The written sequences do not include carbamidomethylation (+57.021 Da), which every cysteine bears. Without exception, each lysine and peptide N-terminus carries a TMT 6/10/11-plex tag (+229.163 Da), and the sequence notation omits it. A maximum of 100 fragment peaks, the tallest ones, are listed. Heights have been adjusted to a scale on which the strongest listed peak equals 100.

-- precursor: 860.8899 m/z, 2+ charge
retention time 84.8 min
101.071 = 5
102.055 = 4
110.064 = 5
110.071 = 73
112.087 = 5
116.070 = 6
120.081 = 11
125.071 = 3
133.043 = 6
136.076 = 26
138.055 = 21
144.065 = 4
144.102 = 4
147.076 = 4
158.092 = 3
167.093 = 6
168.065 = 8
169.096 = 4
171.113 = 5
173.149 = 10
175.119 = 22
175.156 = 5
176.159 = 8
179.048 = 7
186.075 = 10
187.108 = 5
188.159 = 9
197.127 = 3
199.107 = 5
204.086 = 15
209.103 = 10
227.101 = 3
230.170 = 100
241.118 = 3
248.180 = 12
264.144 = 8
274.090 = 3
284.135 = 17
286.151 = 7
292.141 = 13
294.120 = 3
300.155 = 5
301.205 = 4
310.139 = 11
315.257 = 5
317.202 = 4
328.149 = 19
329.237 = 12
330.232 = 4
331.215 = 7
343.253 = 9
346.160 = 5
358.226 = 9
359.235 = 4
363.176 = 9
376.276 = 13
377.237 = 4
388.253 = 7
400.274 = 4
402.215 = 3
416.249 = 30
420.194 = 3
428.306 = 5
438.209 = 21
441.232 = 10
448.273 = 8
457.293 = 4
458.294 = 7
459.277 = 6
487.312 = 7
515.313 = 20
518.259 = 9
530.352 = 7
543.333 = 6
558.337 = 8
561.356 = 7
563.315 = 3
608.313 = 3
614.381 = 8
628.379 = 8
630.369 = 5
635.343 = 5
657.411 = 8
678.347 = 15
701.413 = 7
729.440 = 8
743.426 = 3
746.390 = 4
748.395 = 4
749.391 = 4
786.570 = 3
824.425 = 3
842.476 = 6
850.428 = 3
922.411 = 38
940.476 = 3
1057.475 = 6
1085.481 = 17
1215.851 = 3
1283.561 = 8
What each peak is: E immonium 102.06, H immonium 110.07, F immonium 120.08, Y immonium 136.08, y2 147.08, intact tag 230.17, y3 284.14, int PGH 292.14, int PGHA 363.18, a1 388.25, b1 416.25, y5 438.21, b2 563.32, b3 678.35, b5 922.41, a6 1057.48, b6 1085.48
Call: WFDEDYPTPGHAG (confidence 0.90)
Elemental formula: C77[13C]4H106N17[15N]O24; Calculated monoisotopic mass: 1719.7732 Da; Precursor error: -4.6 ppm; Matched intensity: 41%; Backbone bonds with an ion: 8 of 12; Neutral mass: 1719.765 Da; Cleavage: one end was not made by the enzyme; Residues whose order the peaks leave open: E4-D5, P7-T8, P9-G10, A12-G13

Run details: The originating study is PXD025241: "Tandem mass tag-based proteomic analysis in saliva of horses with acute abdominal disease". The sample originates from Equus caballus. Protein cleavage by trypsin. Instrument used: Q Exactive Plus.